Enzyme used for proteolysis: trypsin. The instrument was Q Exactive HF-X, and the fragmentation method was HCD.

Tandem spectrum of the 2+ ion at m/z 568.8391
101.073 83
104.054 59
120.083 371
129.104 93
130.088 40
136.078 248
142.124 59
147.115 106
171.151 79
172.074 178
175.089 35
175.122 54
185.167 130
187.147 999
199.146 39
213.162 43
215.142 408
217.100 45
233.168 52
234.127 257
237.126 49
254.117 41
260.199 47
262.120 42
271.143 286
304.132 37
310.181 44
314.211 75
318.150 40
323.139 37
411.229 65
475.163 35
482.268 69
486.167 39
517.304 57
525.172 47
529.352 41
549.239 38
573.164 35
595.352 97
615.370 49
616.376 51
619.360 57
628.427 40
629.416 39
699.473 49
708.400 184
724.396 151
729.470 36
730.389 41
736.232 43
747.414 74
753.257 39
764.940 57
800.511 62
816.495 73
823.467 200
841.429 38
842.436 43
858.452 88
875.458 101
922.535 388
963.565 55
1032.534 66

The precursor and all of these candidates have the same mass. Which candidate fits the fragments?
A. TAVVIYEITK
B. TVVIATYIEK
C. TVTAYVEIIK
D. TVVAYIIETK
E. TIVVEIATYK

Answer: E
The b and y ion matches total 1 for A, 2 for B, 2 for C, 1 for D and 10 for E.

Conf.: 99%
Labelled peaks: 129.104 is y1-H2O, 130.088 is y1-NH3, 136.078 is Y immonium, 147.115 is y1, 171.151 is int VV-CO, 185.167 is int IV-CO, 187.147 is a2, 199.146 is int VV, 213.162 is int IV, 215.142 is b2, 310.181 is y2, 314.211 is b3, 411.229 is y3, 482.268 is y4, 595.352 is y5, 724.396 is y6, 823.467 is y7, 922.535 is y8